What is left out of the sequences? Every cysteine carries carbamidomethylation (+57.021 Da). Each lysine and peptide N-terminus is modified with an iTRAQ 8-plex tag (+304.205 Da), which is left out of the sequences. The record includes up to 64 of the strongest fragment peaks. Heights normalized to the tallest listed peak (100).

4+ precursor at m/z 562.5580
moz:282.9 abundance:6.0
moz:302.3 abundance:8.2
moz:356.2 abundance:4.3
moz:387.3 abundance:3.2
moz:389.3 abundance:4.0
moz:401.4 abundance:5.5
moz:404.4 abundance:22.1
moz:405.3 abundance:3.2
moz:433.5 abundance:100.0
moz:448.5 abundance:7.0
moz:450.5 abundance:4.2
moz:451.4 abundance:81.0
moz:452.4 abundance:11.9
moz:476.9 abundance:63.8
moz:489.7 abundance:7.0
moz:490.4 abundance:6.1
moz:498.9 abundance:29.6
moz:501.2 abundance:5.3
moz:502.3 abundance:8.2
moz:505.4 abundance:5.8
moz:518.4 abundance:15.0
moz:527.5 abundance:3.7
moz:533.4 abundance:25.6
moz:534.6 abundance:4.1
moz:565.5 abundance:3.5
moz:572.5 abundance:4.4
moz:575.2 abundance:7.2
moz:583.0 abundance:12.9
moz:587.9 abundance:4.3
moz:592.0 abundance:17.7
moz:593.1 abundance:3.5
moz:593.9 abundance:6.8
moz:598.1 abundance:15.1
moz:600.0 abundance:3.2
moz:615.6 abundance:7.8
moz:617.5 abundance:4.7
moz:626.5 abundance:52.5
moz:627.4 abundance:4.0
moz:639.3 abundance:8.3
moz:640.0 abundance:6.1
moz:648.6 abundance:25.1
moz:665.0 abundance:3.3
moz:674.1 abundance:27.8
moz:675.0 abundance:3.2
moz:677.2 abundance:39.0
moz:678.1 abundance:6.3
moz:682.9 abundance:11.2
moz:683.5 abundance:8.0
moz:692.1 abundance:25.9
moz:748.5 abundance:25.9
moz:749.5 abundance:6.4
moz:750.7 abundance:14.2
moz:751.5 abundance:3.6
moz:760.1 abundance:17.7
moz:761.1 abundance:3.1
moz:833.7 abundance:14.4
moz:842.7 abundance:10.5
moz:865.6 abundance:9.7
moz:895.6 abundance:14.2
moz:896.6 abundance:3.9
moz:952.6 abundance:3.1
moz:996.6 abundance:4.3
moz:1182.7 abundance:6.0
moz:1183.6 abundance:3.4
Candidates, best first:
  VTN(deam)GAFTGEISPGM(ox)IK 0.75
  VTN(deam)GAFTGEISP(ox)GMIK 0.20
Annotated peaks, assuming the first:
moz:282.9 abundance:6.0 assignment:y2²⁺
moz:302.3 abundance:8.2 assignment:unknown
moz:356.2 abundance:4.3 assignment:unknown
moz:387.3 abundance:3.2 assignment:unknown
moz:389.3 abundance:4.0 assignment:unknown
moz:401.4 abundance:5.5 assignment:unknown
moz:404.4 abundance:22.1 assignment:b1
moz:405.3 abundance:3.2 assignment:b1 iso1
moz:433.5 abundance:100.0 assignment:y5²⁺
moz:448.5 abundance:7.0 assignment:unknown
moz:450.5 abundance:4.2 assignment:unknown
moz:451.4 abundance:81.0 assignment:y1
moz:452.4 abundance:11.9 assignment:y1 iso1
moz:476.9 abundance:63.8 assignment:y6²⁺
moz:489.7 abundance:7.0 assignment:unknown
moz:490.4 abundance:6.1 assignment:unknown
moz:498.9 abundance:29.6 assignment:b7²⁺
moz:501.2 abundance:5.3 assignment:unknown
moz:502.3 abundance:8.2 assignment:unknown
moz:505.4 abundance:5.8 assignment:b2
moz:518.4 abundance:15.0 assignment:b8-H2O²⁺
moz:527.5 abundance:3.7 assignment:b8²⁺
moz:533.4 abundance:25.6 assignment:y7²⁺
moz:534.6 abundance:4.1 assignment:unknown
moz:565.5 abundance:3.5 assignment:unknown
moz:572.5 abundance:4.4 assignment:unknown
moz:575.2 abundance:7.2 assignment:unknown
moz:583.0 abundance:12.9 assignment:b9-H2O²⁺
moz:587.9 abundance:4.3 assignment:unknown
moz:592.0 abundance:17.7 assignment:b9²⁺
moz:593.1 abundance:3.5 assignment:unknown
moz:593.9 abundance:6.8 assignment:unknown
moz:598.1 abundance:15.1 assignment:y8²⁺
moz:600.0 abundance:3.2 assignment:unknown
moz:615.6 abundance:7.8 assignment:unknown
moz:617.5 abundance:4.7 assignment:unknown
moz:626.5 abundance:52.5 assignment:y9²⁺
moz:627.4 abundance:4.0 assignment:unknown
moz:639.3 abundance:8.3 assignment:b10-H2O²⁺
moz:640.0 abundance:6.1 assignment:unknown
moz:648.6 abundance:25.1 assignment:b10²⁺
moz:665.0 abundance:3.3 assignment:unknown
moz:674.1 abundance:27.8 assignment:unknown
moz:675.0 abundance:3.2 assignment:unknown
moz:677.2 abundance:39.0 assignment:y10²⁺
moz:678.1 abundance:6.3 assignment:unknown
moz:682.9 abundance:11.2 assignment:b11-H2O²⁺
moz:683.5 abundance:8.0 assignment:unknown
moz:692.1 abundance:25.9 assignment:b11²⁺
moz:748.5 abundance:25.9 assignment:b5
moz:749.5 abundance:6.4 assignment:b5 iso1
moz:750.7 abundance:14.2 assignment:y11²⁺
moz:751.5 abundance:3.6 assignment:unknown
moz:760.1 abundance:17.7 assignment:b13-H2O²⁺
moz:761.1 abundance:3.1 assignment:unknown
moz:833.7 abundance:14.4 assignment:b14-H2O²⁺
moz:842.7 abundance:10.5 assignment:b14²⁺
moz:865.6 abundance:9.7 assignment:y5
moz:895.6 abundance:14.2 assignment:b6
moz:896.6 abundance:3.9 assignment:b6 iso1
moz:952.6 abundance:3.1 assignment:y6
moz:996.6 abundance:4.3 assignment:b7
moz:1182.7 abundance:6.0 assignment:b9
moz:1183.6 abundance:3.4 assignment:b9 iso1

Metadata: The sample comes from Rattus rattus. Sample details: material: INS-1E insulinoma cells; strain: INS-1E. Proteolysis: trypsin. Fragmentation: CID; instrument: LTQ Orbitrap Velos. MS2 resolution: low (0.5 m/z tolerance).